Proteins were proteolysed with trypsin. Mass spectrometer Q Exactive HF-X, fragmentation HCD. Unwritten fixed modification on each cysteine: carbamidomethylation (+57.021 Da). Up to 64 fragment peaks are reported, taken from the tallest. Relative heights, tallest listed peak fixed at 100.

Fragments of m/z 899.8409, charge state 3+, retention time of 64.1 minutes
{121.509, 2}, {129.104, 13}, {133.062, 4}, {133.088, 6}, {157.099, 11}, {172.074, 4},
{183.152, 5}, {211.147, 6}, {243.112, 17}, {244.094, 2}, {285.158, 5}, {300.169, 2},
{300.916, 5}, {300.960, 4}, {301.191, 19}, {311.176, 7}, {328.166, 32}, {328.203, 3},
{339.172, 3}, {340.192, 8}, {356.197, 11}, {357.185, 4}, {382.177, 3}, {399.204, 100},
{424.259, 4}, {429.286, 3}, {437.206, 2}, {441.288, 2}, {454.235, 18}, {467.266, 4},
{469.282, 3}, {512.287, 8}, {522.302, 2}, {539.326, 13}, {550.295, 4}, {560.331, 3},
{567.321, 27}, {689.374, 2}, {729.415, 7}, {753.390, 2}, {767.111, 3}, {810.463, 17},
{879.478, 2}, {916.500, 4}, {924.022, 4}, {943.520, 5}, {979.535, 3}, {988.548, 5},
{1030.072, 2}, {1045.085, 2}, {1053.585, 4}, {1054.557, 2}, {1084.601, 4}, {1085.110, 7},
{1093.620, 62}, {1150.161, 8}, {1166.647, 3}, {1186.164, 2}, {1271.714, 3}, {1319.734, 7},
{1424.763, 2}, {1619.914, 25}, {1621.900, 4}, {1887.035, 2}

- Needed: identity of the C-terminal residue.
  Lysine (K)

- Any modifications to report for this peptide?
  The answer is yes: carbamylation on the N-terminus.

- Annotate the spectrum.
  - a1+, 129.10
- b1+, 157.10
- internal GN, 172.07
- internal LP-CO, 183.15
- internal LP, 211.15
- internal GNA, 243.11
- internal EN, 244.09
- a3+, 300.17
- y3+, 301.19
- b3+, 328.17
- internal PLE, 340.19
- internal GNAL, 356.20
- b4-NH3+, 382.18
- b4+, 399.20
- internal NIPV, 424.26
- y4+, 429.29
- internal PLEN, 454.24
- b5+, 512.29
- y5+, 560.33
- internal PLENI, 567.32
- y6+, 689.37
- y15++, 810.46
- y8+, 916.50
- y17++, 924.02
- y18-H2O++, 979.54
- y18++, 988.55
- y19++, 1045.09
- y20-H2O++, 1084.60
- y20-NH3++, 1085.11
- y20++, 1093.62
- y21++, 1150.16
- y10+, 1166.65
- y15+, 1619.91

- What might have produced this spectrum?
  1) (carb)-IGNALPLENIPVGTVIHNIEMKPGK, probability 0.90

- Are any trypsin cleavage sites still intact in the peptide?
  None were missed.

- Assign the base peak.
  m/z 399.204 is due to b4+, that is, the first 4 residues (IGNA), charge 1+.

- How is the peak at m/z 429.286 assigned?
  m/z 429.286 is due to y4+, that is, the last 4 residues (KPGK), charge 1+.